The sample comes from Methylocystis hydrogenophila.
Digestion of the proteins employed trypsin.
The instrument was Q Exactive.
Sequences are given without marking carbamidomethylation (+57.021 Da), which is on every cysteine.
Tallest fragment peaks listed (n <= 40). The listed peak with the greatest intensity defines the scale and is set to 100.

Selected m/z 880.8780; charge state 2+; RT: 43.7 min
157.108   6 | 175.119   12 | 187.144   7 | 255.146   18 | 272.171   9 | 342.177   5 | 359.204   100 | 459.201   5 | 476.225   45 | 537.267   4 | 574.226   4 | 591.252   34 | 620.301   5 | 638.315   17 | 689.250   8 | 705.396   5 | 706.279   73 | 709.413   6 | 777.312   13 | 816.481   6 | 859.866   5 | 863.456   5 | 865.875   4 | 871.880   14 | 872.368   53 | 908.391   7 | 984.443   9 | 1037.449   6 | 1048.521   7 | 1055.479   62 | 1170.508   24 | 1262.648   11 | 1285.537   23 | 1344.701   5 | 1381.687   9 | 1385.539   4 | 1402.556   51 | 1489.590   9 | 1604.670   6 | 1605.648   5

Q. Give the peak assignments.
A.
* 175.119 = y1
* 272.171 = y2
* 359.204 = y3
* 984.443 = y8
* 1055.479 = y9
* 1170.508 = y10
* 1285.537 = y11
* 476.225 = b4
* 591.252 = b5
* 706.279 = b6
* 777.312 = b7
* 1402.556 = b12
* 1489.590 = b13
* 157.108 = y1-H2O
* 255.146 = y2-NH3
* 342.177 = y3-NH3
* 459.201 = b4-NH3
* 574.226 = b5-NH3
* 689.250 = b6-NH3
* 1385.539 = b12-NH3
* 871.880 = parent-H2O(2+)
* 872.368 = parent-NH3(2+)

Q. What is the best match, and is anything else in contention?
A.
- RGFDDDAPYSYDSPR 0.99

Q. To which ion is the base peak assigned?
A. The ion observed at m/z 359.204 is y3. It represents the last 3 residues (SPR), charge 1+.

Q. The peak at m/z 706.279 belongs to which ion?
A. The annotation at m/z 706.279 is b6, which stands for the first 6 residues (RGFDDD), charge 1+.

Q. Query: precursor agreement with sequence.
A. The calculated m/z is 880.8792, so the error is -1.3 ppm.

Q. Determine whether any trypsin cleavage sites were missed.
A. Yes, 1: after R1.